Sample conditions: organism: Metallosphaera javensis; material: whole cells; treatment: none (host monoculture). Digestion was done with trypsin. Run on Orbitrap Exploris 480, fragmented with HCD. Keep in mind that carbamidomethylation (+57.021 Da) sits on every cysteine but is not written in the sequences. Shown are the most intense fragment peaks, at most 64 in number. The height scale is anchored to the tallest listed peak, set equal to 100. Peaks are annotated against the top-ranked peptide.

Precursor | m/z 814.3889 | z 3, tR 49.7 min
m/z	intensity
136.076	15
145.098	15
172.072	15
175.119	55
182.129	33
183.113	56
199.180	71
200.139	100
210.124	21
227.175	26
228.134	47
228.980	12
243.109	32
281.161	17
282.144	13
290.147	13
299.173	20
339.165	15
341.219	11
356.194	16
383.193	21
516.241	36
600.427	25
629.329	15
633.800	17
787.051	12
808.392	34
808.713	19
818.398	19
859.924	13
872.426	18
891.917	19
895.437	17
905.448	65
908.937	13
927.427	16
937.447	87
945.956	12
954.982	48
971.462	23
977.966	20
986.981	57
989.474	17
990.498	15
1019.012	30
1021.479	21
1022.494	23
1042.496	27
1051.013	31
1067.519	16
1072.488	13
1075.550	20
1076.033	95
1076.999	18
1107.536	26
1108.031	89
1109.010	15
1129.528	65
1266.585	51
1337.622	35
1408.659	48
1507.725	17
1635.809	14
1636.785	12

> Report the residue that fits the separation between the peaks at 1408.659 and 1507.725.
Peak-to-peak difference 99.066; matches valine (V), residue mass 99.068.

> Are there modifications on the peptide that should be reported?
Yes. To be listed: oxidation on M8.

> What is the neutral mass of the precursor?
By the relation M = (m/z − 1.00728) × 3, M is 2440.145 Da.

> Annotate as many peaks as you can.
175.119 is y1 | 808.392 is y6 | 971.462 is y7 | 1042.496 is y8 | 1129.528 is y9 | 1266.585 is y10 | 633.800 is y10++ | 1337.622 is y11 | 1408.659 is y12 | 1507.725 is y13 | 1635.809 is y15 | 818.398 is y15++ | 891.917 is y16++ | 927.427 is y17++ | 977.966 is y18++ | 1021.479 is y19++ | 1107.536 is y21++ | 228.134 is b2 | 299.173 is b3 | 339.165 is y5-NH3++ | 895.437 is y17-CH4SO++ | 945.956 is y18-CH4SO++ | 989.474 is y19-CH4SO++ | 210.124 is b2-H2O | 281.161 is b3-H2O | 282.144 is b3-NH3 | 383.193 is b4-NH3 | 200.139 is a2 | 808.713 is p-NH3+++ | 136.076 is imm. Y

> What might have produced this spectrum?
QVATSTAM(ox)GAVAAHSAYNYLNER (confidence 0.99)